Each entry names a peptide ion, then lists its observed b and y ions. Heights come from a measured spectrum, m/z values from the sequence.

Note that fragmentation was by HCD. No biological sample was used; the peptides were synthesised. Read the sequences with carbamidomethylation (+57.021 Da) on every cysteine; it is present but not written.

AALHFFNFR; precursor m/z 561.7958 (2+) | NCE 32
143.081  70 b2
175.119  70 y1
256.166  20 b3
322.187  60 y2
393.224  150 b4
434.217  899 y6++
436.230  70 y3
490.759  180 y7++
526.277  80 y8++
540.293  60 b5
583.299  420 y4
687.361  20 b6
730.367  999 y5
801.404  10 b7
867.426  450 y6
980.510  70 y7

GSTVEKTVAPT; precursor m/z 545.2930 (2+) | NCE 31
120.066  100 y1
217.118  999 y2
246.108  40 b3
288.155  100 y3
345.177  30 b4
474.219  20 b5
485.764  20 b10++
488.271  10 y5
602.314  20 b6
616.366  30 y6
703.362  40 b7
745.409  80 y7
802.430  50 b8
844.477  20 y8
873.468  210 b9

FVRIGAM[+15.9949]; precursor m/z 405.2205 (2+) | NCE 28
166.053  360 y1
237.090  90 y2
247.144  100 b2
294.112  50 y3
331.686  20 y6++
403.245  240 b3
407.196  50 y4
516.329  60 b4
563.297  999 y5
573.351  150 b5
644.388  440 b6
662.365  450 y6

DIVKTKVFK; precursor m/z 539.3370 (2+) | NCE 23
147.113  450 y1
229.118  619 b2
294.181  300 y2
328.187  200 b3
375.747  80 y6++
393.250  90 y3
425.281  999 y7++
466.284  70 b8++
481.823  330 y8++
521.345  70 y4
622.392  400 y5
685.424  60 b6
750.487  629 y6
784.493  140 b7
849.556  480 y7
931.561  280 b8

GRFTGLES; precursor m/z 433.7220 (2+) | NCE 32
106.050  609 y1
214.130  70 b2
235.092  50 y2
260.137  10 b5++
316.679  10 b6++
361.198  20 b3
462.246  60 b4
519.267  789 b5
632.352  999 b6
761.394  450 b7

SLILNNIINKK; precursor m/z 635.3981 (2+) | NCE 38
147.113  270 y1
201.123  999 b2
275.208  60 y2
314.207  220 b3
389.251  310 y3
478.798  110 y8++
502.335  310 y4
729.462  150 y6
843.505  360 y7
956.589  450 y8
1069.673  130 y9

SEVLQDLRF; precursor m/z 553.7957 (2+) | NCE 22
166.086  140 y1
217.082  949 b2
316.150  779 b3
322.187  120 y2
339.682  30 y5++
396.224  90 y6++
429.234  240 b4
435.271  170 y3
445.758  340 y7++
471.256  280 b8++
510.280  20 y8++
550.298  370 y4
557.293  90 b5
672.320  70 b6
678.357  849 y5
785.404  30 b7
791.441  999 y6
890.509  679 y7

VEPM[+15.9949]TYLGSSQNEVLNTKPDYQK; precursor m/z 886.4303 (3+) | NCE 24
229.118  599 b2
438.235  200 y3
650.314  400 y5
904.445  999 y16++
960.987  599 y17++
1042.518  400 y18++
1093.042  400 y19++
1215.086  599 y21++

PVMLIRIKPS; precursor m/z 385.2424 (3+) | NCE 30
197.128  210 b2
203.103  999 y2
328.169  60 b3
331.198  40 y3
355.723  50 b6++
357.237  30 y6++
412.265  10 b7++
413.779  120 y7++
441.253  30 b4
476.312  110 b8++
479.299  549 y8++
528.834  330 y9++
600.383  80 y5
713.467  230 y6
826.551  390 y7
957.591  120 y8